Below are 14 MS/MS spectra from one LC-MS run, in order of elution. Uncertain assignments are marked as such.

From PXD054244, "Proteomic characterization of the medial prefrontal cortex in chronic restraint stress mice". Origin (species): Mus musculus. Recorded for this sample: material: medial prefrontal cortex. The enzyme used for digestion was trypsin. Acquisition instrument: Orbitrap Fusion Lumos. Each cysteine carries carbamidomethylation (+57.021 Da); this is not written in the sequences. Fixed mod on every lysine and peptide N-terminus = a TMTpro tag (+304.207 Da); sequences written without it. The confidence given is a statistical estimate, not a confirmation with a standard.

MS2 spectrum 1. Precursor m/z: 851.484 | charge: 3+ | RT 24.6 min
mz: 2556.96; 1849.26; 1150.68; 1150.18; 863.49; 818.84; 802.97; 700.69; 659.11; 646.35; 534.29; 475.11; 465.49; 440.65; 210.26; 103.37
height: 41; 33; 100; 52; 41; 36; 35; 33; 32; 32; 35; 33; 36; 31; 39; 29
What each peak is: no ion series assigned
Candidate peptides: not identified

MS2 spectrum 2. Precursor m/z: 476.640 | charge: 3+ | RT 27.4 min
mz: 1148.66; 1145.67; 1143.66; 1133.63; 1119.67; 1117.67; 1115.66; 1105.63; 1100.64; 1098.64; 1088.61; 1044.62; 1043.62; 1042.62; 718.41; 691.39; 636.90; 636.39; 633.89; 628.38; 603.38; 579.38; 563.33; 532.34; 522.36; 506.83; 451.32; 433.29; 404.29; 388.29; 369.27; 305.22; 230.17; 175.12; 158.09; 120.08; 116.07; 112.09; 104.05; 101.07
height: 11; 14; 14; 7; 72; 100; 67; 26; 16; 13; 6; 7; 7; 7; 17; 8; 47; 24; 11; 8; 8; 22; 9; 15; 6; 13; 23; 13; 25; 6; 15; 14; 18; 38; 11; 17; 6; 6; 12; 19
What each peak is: no ion series assigned
Candidate peptides: unidentified

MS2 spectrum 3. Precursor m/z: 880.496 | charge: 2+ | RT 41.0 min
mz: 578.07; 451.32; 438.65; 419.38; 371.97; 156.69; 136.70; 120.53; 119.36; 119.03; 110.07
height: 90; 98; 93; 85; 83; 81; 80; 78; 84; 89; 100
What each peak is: no ion series assigned
Candidate peptides: none found

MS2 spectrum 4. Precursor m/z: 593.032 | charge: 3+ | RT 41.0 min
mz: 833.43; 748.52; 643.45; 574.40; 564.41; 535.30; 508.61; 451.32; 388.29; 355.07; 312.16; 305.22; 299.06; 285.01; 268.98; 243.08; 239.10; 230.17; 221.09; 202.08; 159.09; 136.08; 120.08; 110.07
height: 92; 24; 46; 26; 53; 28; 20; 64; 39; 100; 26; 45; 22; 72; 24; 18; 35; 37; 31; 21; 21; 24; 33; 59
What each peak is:
* 451.32 = y1 +K
* 564.41 = y2 +L
* 748.52 = y4 +AI
* 535.30 = b2 +ET
* 833.43 = b5 +PSN
* 305.22 = tag ion
Candidate peptides:
1) ETPSNPVAILK (85%)
Monoisotopic mass: 1776.0642 Da

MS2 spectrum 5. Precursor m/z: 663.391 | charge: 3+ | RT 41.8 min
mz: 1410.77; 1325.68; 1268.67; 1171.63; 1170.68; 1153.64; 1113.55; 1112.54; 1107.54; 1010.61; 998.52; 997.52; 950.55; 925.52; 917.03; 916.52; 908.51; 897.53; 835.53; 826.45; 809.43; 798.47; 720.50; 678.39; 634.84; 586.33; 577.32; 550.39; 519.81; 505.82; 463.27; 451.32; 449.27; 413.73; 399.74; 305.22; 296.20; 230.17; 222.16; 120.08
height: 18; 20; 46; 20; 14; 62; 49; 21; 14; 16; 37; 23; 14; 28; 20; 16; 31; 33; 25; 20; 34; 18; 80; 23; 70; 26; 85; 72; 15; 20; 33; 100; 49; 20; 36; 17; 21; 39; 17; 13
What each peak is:
* 451.32 = y1 +K
* 550.39 = y2 +V
* 720.50 = y4 +GI
* 826.45 = b4
* 413.73 = b4^2
* 925.52 = b5 +V
* 463.27 = b5^2
* 519.81 = b6^2 +I
* 1153.64 = b7 +D
* 577.32 = b7^2
* 678.39 = b3-NH3
* 809.43 = b4-NH3
* 908.51 = b5-NH3
* 897.53 = a5
* 120.08 = immonium F
* 305.22 = tag ion
Candidate peptides:
1) RFSMVIDNGIVK as its M+1 isotope (50%)

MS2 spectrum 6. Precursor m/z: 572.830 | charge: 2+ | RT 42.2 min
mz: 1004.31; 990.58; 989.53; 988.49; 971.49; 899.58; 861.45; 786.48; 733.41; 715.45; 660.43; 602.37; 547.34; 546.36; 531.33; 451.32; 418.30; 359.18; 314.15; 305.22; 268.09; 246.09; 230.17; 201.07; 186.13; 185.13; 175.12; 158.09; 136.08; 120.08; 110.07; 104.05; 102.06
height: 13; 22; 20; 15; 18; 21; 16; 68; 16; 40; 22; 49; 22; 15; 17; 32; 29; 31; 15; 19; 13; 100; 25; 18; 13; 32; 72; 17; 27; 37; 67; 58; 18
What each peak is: no ion series assigned
Candidate peptides: no reliable match

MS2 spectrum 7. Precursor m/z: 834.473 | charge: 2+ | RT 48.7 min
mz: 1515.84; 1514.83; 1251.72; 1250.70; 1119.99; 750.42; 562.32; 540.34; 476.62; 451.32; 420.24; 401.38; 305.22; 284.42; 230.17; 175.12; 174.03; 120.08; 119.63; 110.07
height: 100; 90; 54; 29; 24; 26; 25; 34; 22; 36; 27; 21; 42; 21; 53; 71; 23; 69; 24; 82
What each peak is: no ion series assigned
Candidate peptides: none found

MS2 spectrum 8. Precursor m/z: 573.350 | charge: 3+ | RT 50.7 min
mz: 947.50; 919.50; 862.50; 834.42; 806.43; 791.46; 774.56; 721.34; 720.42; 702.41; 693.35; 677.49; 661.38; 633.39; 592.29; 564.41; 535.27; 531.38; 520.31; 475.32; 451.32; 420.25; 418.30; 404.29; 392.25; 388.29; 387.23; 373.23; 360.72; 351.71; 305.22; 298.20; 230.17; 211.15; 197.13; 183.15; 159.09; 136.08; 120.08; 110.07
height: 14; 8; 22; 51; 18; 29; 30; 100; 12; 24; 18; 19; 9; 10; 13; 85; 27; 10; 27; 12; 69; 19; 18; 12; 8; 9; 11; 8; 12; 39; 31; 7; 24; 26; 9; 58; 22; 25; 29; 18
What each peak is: no ion series assigned
Candidate peptides: unidentified

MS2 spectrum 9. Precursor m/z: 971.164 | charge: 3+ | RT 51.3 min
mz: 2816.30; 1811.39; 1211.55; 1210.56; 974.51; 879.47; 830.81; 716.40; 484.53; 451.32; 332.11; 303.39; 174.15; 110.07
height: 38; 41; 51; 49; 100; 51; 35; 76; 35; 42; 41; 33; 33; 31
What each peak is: no ion series assigned
Candidate peptides: no confident match

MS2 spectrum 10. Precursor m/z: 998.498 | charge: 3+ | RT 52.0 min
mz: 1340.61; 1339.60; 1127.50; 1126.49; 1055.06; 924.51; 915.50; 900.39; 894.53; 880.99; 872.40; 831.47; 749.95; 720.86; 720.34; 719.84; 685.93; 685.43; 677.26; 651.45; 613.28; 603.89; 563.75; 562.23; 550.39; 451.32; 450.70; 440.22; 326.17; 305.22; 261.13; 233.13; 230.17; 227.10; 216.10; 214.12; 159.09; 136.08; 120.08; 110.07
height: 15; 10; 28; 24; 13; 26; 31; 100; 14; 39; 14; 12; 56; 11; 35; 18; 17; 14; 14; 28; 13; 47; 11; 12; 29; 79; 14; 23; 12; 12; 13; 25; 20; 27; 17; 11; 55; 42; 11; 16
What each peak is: no ion series assigned
Candidate peptides: no peptide assigned

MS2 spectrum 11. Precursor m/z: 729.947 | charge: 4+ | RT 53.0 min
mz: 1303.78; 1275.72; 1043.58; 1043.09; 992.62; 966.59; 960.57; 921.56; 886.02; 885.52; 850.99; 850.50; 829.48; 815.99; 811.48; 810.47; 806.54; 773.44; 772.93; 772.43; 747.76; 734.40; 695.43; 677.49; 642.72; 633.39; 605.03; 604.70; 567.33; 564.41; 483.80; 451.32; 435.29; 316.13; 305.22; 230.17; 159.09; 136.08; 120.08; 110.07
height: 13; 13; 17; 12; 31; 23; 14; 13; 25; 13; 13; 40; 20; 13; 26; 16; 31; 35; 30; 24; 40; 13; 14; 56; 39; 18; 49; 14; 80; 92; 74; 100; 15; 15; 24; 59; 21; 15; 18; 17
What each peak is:
* 451.32 = y1 +K
* 564.41 = y2 +L
* 677.49 = y3 +I
* 806.54 = y4 +E
* 992.62 = y5 +W
* 604.70 = b8^3
* 159.09 = immonium W
* 305.22 = tag ion
Candidate peptides:
1) KNNGKEDLIWEILK (90%)
Monoisotopic mass: 2915.7591 Da

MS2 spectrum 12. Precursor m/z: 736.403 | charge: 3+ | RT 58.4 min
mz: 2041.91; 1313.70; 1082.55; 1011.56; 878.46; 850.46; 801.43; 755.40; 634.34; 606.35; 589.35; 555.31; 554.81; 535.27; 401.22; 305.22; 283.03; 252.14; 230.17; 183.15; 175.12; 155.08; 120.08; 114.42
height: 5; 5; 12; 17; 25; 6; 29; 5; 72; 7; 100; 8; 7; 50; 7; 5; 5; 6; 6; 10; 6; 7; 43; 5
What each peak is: no ion series assigned
Candidate peptides: unassigned

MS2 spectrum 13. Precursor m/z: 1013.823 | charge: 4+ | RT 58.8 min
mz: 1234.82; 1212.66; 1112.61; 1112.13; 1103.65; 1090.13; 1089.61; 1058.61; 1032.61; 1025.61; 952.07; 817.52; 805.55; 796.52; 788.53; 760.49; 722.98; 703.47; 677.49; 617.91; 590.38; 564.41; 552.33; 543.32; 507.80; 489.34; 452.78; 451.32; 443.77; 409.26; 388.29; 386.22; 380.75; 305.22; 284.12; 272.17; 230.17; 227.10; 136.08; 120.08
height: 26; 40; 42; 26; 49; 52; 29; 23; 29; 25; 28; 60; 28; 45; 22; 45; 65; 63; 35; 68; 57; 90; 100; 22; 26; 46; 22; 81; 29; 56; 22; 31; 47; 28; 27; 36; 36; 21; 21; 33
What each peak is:
* 451.32 = y1 +K
* 564.41 = y2 +L
* 677.49 = y3 +I
* 805.55 = y4 +Q
* 1234.82 = b6
* 617.91 = b6^2
* 722.98 = b8^2 +PL
* 1089.61 = b14^2
* 788.53 = y4-NH3
* 284.12 = GPE internal
* 120.08 = immonium F
* 305.22 = tag ion
Candidate peptides:
1) DLGVLKPLPACEFEMGGPEGIVESIQILK (90%)
Monoisotopic mass: 4051.2559 Da

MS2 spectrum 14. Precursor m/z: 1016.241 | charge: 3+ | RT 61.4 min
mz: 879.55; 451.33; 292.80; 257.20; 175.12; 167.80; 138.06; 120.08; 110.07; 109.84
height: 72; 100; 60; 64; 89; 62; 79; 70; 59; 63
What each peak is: no ion series assigned
Candidate peptides: none found